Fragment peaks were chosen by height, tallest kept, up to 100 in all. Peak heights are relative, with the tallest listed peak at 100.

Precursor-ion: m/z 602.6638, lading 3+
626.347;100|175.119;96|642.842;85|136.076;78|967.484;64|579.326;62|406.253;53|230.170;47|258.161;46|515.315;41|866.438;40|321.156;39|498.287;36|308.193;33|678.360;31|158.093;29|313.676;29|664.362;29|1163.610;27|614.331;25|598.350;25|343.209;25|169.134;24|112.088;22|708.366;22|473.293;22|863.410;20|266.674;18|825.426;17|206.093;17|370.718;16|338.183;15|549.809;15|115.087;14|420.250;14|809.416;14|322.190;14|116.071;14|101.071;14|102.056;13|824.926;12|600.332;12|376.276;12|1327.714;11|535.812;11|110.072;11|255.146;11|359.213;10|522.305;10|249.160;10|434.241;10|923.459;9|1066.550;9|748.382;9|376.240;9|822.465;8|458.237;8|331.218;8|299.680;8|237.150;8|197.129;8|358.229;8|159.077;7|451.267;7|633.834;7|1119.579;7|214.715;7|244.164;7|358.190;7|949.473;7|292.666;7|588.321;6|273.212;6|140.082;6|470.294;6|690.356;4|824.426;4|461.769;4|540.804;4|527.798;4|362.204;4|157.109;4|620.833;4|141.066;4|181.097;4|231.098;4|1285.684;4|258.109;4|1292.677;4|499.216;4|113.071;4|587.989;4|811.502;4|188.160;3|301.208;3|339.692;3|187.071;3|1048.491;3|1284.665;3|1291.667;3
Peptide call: [TMT6plex]-ERQPVTGTEGALYR
Match confidence: confident
Other possibilities: none
Modifications: a TMT 6/10/11-plex tag on the N-terminus
Calculated monoisotopic mass: 1804.9635 Da
Precursor error: +3.4 ppm
Cleavages seen: 13 of 13
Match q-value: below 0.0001
Protein match: LIM and cysteine-rich domains protein 1 (Lmcd1, Q8VEE1)
Taxon: Mus musculus
Residues the ladder does not order: none
Peak annotations:
- 175.119: y1
- 338.183: y2
- 451.267: y3
- 522.305: y4
- 579.326: y5
- 708.366: y6
- 809.416: y7
- 866.438: y8
- 967.484: y9
- 1066.550: y10
- 1163.610: y11
- 1291.667: y12
- 359.213: b1
- 515.315: b2
- 258.161: b2++
- 322.190: b3++
- 370.718: b4++
- 420.250: b5++
- 549.809: b8++
- 614.331: b9++
- 1284.665: b10
- 642.842: b10++
- 678.360: b11++
- 157.109: y1-H2O
- 158.093: y1-NH3
- 321.156: y2-NH3
- 434.241: y3-NH3
- 690.356: y6-H2O
- 949.473: y9-H2O
- 498.287: b2-NH3
- 626.347: b3-NH3
- 313.676: b3-NH3++
- 362.204: b4-NH3++
- 822.465: b5-NH3
- 461.769: b6-H2O++
- 540.804: b8-H2O++
- 633.834: b10-H2O++
- 331.218: a1
- 141.066: int TG-H2O
- 159.077: int TG
- 169.134: int PV-CO
- 187.071: int EG
- 197.129: int PV
- 231.098: int TE
- 258.109: int EGA
- 101.071: immonium Q
- 102.056: immonium E
- 112.088: immonium R-NH3
- 136.076: immonium Y
- 230.170: whole tag
- 1292.677: y12 13C

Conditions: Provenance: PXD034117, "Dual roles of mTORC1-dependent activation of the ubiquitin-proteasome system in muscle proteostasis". Sample source (organism): Mus musculus. enzyme=trypsin. Instrument = Q Exactive HF.